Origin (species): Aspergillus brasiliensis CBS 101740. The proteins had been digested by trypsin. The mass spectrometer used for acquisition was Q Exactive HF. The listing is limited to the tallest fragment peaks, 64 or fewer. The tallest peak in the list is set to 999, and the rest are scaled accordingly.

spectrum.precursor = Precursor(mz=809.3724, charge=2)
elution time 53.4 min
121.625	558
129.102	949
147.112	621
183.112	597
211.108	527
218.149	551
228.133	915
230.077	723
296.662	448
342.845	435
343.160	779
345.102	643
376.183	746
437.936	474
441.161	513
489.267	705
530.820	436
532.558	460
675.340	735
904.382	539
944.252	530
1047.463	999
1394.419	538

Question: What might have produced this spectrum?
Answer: LNDDINEEWINDK, near certain, 99%

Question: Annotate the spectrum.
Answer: 1047.46 y(8) | 129.10 y(1)-H2O | 228.13 b(2) | 343.16 b(3) | 376.18 y(3) | 675.34 y(5) | 230.08 int. ND | 489.27 y(4) | 345.10 int. NDD | 147.11 y(1) | 211.11 b(2)-NH3 | 441.16 b(4)-NH3